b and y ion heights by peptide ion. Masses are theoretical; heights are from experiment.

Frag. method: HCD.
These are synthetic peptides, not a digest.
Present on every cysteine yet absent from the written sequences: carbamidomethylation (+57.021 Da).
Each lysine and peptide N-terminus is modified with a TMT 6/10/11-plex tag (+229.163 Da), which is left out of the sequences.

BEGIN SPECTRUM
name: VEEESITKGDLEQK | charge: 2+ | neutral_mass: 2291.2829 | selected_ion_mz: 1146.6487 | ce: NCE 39
m/z	I(rel)	Ion
746.461	100	y(4)
504.334	81	y(2)
376.276	73	y(1)
918.509	70	y(6)
329.239	63	b(1)
458.281	60	b(2)
803.398	60	b(5)
716.366	55	b(4)
587.324	49	b(3)
773.922	38	b(10)++
633.377	29	y(3)
894.985	25	b(12)++
1546.836	24	b(10)
788.969	23	y(10)++
916.482	22	b(6)
1017.530	22	b(7)
1275.767	20	y(7)
688.911	16	y(8)++
853.490	16	y(11)++
918.012	16	y(12)++
1376.815	16	y(8)
982.533	15	y(13)++
830.464	13	b(11)++
861.488	12	y(5)
745.453	11	y(9)++
1374.788	10	b(8)
1576.931	9	y(10)
959.014	8	b(13)++
687.898	7	b(8)++
END SPECTRUM

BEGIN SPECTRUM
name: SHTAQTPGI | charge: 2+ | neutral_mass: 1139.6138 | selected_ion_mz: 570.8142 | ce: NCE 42
m/z	I(rel)	Ion
286.176	100	y(3)
626.346	59	b(4)
454.261	56	b(2)
754.405	53	b(5)
555.309	41	b(3)
377.706	21	b(5)++
313.677	19	b(4)++
317.202	19	b(1)
189.123	11	y(2)
387.224	7	y(4)
428.230	5	b(6)++
855.452	5	b(6)
132.102	4	y(1)
END SPECTRUM

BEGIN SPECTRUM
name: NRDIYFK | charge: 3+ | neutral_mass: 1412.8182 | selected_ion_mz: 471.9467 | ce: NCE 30
m/z	I(rel)	Ion
308.174	100	b(3)++
523.344	90	y(2)
376.276	60	y(1)
686.407	37	y(3)
799.492	31	y(4)
446.248	14	b(5)++
250.661	12	b(2)++
519.782	11	b(6)++
364.716	9	b(4)++
262.176	8	y(2)++
914.518	8	y(5)
615.341	7	b(3)
343.707	6	y(3)++
344.213	5	b(1)
891.489	3	b(5)
535.813	2	y(6)++
END SPECTRUM

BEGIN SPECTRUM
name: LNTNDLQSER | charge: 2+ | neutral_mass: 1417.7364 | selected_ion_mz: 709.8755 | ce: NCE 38
m/z	I(rel)	Ion
632.336	100	y(5)
787.415	100	b(5)
175.119	71	y(1)
343.254	38	b(1)
900.499	24	b(6)
1076.497	24	y(9)
457.297	21	b(2)
1028.557	14	b(7)
672.388	12	b(4)
391.194	10	y(3)
558.345	10	b(3)
962.454	10	y(8)
304.162	7	y(2)
519.252	7	y(4)
861.406	7	y(7)
747.363	5	y(6)
1115.589	5	b(8)
END SPECTRUM

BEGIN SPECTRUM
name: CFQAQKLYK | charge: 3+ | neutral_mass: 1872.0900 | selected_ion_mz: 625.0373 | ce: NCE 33
m/z	I(rel)	Ion
376.276	100	y(1)
539.339	100	y(2)
742.456	94	y(8)++
390.201	86	b(1)
611.344	82	b(6)++
652.423	73	y(3)
667.886	59	b(7)++
749.418	47	b(8)++
569.373	43	y(5)++
604.892	43	y(6)++
505.344	37	y(4)++
665.328	35	b(3)
668.921	35	y(7)++
736.365	35	b(4)
864.424	24	b(5)
537.269	20	b(2)
1009.681	16	y(4)
END SPECTRUM

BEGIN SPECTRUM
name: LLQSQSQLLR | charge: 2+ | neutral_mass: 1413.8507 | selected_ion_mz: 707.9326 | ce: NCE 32
m/z	I(rel)	Ion
175.119	100	y(1)
1072.611	100	y(9)
343.254	78	b(1)
959.527	56	y(8)
456.338	44	b(2)
584.397	44	b(3)
1014.578	44	b(7)
831.468	33	y(7)
1127.662	33	b(8)
799.488	22	b(5)
1240.746	22	b(9)
671.429	11	b(4)
886.520	11	b(6)
END SPECTRUM

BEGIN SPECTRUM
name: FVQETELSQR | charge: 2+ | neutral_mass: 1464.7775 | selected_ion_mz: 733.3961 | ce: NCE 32
m/z	I(rel)	Ion
963.498	100	b(6)
377.239	84	b(1)
1089.553	82	y(9)
175.119	70	y(1)
990.485	59	y(8)
503.294	55	y(4)
476.307	54	b(2)
1076.583	50	b(7)
604.366	36	b(3)
834.456	28	b(5)
1163.615	25	b(8)
1291.673	23	b(9)
862.427	22	y(7)
390.210	14	y(3)
303.178	8	y(2)
END SPECTRUM

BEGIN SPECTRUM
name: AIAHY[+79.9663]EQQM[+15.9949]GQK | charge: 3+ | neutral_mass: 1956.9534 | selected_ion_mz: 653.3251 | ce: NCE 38
m/z	I(rel)	Ion
561.356	100	y(3)
497.733	97	b(6)++
485.328	93	b(3)
433.212	89	b(5)++
561.763	89	b(7)++
311.697	84	b(4)++
376.276	58	y(1)
622.387	53	b(4)
625.792	44	b(8)++
414.291	26	b(2)
708.391	21	y(4)
504.334	20	y(2)
301.207	16	b(1)
994.460	12	b(6)
865.417	10	b(5)
836.450	8	y(5)
1122.518	7	b(7)
699.310	4	b(9)++
964.508	3	y(6)
354.699	2	y(4)++
727.820	2	b(10)++
737.323	2	y(9)++
1250.577	2	b(8)
END SPECTRUM

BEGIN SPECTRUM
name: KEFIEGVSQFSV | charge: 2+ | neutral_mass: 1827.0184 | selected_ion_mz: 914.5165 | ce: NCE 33
m/z	I(rel)	Ion
738.927	100	b(9)++
631.381	81	b(7)++
581.847	73	b(6)++
674.897	67	b(8)++
812.461	28	b(10)++
205.118	19	y(2)
1162.687	15	b(6)
1261.756	15	b(7)
352.187	14	y(3)
855.977	14	b(11)++
1105.666	13	b(5)
587.428	11	b(1)
976.623	11	b(4)
863.539	10	b(3)
1348.788	8	b(8)
480.245	3	y(4)
567.277	3	y(5)
1476.846	3	b(9)
118.086	2	y(1)
END SPECTRUM

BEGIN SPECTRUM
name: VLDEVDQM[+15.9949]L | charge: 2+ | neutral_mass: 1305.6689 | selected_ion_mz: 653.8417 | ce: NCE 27
m/z	I(rel)	Ion
785.461	100	b(5)
1028.546	71	b(7)
279.137	64	y(2)
900.488	64	b(6)
686.392	52	b(4)
407.196	11	y(3)
557.350	10	b(3)
442.323	8	b(2)
522.223	8	y(4)
1175.582	5	b(8)
132.102	4	y(1)
329.239	4	b(1)
END SPECTRUM